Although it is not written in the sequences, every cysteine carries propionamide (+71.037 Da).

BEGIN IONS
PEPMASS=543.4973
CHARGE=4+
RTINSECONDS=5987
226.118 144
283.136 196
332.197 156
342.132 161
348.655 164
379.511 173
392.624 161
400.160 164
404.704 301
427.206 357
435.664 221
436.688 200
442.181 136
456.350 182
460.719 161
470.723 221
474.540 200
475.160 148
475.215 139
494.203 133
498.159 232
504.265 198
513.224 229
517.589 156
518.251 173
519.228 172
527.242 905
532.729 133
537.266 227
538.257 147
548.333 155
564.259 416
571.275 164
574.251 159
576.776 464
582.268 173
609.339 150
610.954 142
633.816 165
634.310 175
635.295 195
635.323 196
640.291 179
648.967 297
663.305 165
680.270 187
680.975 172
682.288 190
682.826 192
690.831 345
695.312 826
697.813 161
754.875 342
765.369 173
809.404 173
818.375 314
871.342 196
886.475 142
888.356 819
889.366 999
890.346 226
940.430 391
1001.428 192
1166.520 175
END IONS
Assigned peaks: 427.21: y3, 564.26: y4, 695.31: y5, 404.70: y6 2+, 527.24: y8 2+, 576.78: y9 2+, 690.83: y11 2+, 754.88: y12 2+, 648.97: y15 3+, 342.13: b3, 582.27: b14 3+, 888.36: b7-H2O
Top candidate: EPDCFKDIVNMLMHHDR
Assignment confidence: probable
Mods: only the fixed ones
Chemical formula: C92H143N27O28S3
Calculated monoisotopic mass: 2169.9758 Da
Precursor mass error: -7.2 ppm
Share of listed intensity explained: 34%
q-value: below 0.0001
Protein match: Glycogen phosphorylase, brain form (PYGB, P11216)
Protein positions: 755-771
Organism: Homo sapiens
Measured neutral mass: 2169.960 Da
Order taken from the database: E1-P2, C4-F5, D7-I8, N10-M11, H15-R17

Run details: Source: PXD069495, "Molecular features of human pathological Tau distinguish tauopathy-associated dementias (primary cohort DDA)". The sample is from Homo sapiens. Sample details: material: cerebral cortex; clinical group: chronic traumatic encephalopathy; extract: sarkosyl-insoluble fraction. The digestion used trypsin. Run on timsTOF Pro.